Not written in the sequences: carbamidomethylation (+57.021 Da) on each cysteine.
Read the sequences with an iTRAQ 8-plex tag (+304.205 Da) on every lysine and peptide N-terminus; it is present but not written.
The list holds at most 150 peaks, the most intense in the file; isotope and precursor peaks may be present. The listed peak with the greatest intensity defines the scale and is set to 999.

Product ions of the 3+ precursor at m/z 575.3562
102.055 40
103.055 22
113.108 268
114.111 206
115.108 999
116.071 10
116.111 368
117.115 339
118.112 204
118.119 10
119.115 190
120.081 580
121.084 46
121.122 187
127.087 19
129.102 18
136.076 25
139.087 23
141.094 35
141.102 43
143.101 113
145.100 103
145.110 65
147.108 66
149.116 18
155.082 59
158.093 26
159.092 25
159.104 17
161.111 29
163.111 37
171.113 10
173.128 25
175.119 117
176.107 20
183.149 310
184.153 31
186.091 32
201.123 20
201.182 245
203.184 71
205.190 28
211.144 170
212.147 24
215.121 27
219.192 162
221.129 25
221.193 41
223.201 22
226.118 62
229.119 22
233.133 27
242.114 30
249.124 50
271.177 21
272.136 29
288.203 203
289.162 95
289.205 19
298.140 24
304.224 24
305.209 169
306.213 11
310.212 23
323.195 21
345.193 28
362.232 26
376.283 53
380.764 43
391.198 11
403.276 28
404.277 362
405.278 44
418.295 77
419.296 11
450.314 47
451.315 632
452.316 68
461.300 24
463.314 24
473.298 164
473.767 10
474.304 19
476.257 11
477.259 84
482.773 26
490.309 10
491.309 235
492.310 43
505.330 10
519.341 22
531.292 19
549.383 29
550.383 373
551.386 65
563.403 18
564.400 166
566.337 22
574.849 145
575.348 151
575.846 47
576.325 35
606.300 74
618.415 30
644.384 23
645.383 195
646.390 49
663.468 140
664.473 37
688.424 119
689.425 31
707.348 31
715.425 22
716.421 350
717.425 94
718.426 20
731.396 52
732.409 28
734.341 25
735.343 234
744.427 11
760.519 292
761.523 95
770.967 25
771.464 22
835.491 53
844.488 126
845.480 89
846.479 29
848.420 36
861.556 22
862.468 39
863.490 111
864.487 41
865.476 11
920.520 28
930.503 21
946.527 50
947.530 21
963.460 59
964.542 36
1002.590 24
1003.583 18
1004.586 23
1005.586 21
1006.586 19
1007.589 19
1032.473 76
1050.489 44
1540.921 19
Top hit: VSPGAFTPLVK [99%]
PTMs: only the fixed ones; Elemental formula: C67[13C]14H134N18[15N]2O20; Theoretical neutral mass: 1723.0494 Da; Precursor error: -1.5 ppm; Explained intensity: 61%; Bonds covered: 9 of 10; Precursor neutral mass: 1723.047 Da; Stretches of unproven order: P3-G4
Explained peaks: 451.32 y1+; 550.38 y2+; 663.47 y3+; 760.52 y4+; 380.76 y4++; 861.56 y5+; 404.28 b1+; 491.31 b2+; 645.38 b4+; 716.42 b5+; 863.49 b6+; 964.54 b7+; 473.30 b2-H2O+; 845.48 b6-H2O+; 946.53 b7-H2O+; 376.28 a1+; 463.31 a2+; 688.42 a5+; 835.49 a6+; 127.09 int. PG-CO; 155.08 int. PG; 183.15 int. PL-CO; 211.14 int. PL; 226.12 int. PGA; 242.11 int. SPG; 310.21 int. PLV; 305.21 cleaved tag; 113.11 reporter ion; 114.11 reporter ion; 115.11 reporter ion; 116.11 reporter ion; 117.12 reporter ion; 118.11 reporter ion; 118.12 reporter ion; 119.12 reporter ion; 121.12 reporter ion; 184.15 int. PL-CO 13C; 212.15 int. PL 13C; 306.21 cleaved tag 13C; 405.28 b1+ 13C; 452.32 y1+ 13C; 474.30 b2-H2O+ 13C; 492.31 b2+ 13C; 551.39 y2+ 13C; 646.39 b4+ 13C; 664.47 y3+ 13C; 689.43 a5+ 13C; 717.43 b5+ 13C; 718.43 b5+ 13C2; 761.52 y4+ 13C; 846.48 b6-H2O+ 13C; 864.49 b6+ 13C; 947.53 b7-H2O+ 13C
Likely co-fragmented peptide: GDEELDSLIK/3 at m/z 576.33, with 477.26 b2+; 564.40 y2+; 606.30 b3+; 735.34 b4+; 848.42 b5+; 1050.49 b7+

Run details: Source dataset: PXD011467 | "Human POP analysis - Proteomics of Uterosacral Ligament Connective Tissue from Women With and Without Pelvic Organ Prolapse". The sample is from Homo sapiens. Sample details: material: uterosacral ligament connective tissue. Enzyme used for proteolysis: trypsin. Spectra from Q Exactive.